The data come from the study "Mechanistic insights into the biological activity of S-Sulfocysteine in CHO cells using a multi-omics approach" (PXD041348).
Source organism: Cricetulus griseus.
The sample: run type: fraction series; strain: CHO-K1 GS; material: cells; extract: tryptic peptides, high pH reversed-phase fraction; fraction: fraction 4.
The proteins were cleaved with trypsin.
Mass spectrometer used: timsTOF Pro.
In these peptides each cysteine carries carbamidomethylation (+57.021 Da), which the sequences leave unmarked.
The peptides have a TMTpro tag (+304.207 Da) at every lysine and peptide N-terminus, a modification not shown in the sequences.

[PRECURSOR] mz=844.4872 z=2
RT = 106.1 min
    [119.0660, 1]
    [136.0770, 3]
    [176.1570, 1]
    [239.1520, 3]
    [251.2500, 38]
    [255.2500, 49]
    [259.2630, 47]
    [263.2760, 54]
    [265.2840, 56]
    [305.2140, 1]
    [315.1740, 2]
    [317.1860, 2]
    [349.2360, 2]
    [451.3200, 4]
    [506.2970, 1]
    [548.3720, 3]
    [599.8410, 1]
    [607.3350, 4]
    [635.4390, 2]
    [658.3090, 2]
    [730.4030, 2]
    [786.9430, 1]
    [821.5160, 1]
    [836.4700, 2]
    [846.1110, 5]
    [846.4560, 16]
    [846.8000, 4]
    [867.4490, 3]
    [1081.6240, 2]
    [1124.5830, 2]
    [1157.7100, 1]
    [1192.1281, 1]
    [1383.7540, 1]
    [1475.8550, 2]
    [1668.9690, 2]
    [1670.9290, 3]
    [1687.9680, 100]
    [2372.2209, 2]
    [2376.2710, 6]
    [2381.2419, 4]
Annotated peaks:
451.3200 → y1 +K
635.4390 → y3 +AI
821.5160 → y4 +W
1081.6240 → y6 +PY
506.2970 → b2 +SN
607.3350 → b3 +T
867.4490 → b5 +PY
1124.5830 → b7 +WA
1687.9680 → precursor
136.0770 → imm. Y
305.2140 → tag ion
Peptide matches:
#1 SNTPYWAIK 0.90
Elemental formula: C67[13C]14H124N14[15N]4O20